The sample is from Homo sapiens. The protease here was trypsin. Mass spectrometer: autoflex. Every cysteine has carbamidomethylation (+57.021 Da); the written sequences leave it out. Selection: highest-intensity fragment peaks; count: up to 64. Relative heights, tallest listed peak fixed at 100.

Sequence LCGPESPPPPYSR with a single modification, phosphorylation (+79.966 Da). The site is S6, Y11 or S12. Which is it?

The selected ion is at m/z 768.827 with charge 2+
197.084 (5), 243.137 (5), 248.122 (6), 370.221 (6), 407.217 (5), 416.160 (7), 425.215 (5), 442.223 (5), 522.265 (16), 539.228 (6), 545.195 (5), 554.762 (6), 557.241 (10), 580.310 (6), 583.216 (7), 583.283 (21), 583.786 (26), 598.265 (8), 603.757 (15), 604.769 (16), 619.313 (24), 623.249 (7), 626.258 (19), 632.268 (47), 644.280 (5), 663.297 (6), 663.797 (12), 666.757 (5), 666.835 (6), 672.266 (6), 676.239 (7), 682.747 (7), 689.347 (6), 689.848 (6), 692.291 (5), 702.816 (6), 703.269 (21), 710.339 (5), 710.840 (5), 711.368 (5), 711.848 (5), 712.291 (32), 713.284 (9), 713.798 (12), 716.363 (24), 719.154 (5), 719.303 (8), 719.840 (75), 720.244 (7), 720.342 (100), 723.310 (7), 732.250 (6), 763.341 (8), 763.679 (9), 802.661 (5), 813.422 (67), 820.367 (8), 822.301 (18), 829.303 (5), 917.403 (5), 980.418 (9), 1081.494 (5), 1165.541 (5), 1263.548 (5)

Fits S6, not Y11: y5 at 619.313, y6 at 716.363 and y7 at 813.422. Checked against y5 at 619.313, y6 at 716.363 and y7 at 813.422: S6 fits, no fit for S12. The peptide is LCGPES(ph)PPPPYSR; the site is S6.

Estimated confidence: 99%
Ion assignments: y7++ = 407.217, y3 = 425.215, y4 = 522.265, b5-H2O = 539.228, b5 = 557.241, y11-H3PO4++ = 583.283, y11-H3PO4++ isotope = 583.786, y10++ = 603.757, y5 = 619.313, b6-H3PO4 = 626.258, y11++ = 632.268, y12-H3PO4++ = 663.297, y12++ = 712.291, y6 = 716.363, precursor-H3PO4++ = 719.840, precursor-H3PO4++ isotope = 720.342, b7-H3PO4 = 723.310, y7 = 813.422, b8-H3PO4 = 820.367, b9-H3PO4 = 917.403, y8 = 980.418, y11-H3PO4 = 1165.541, y11 = 1263.548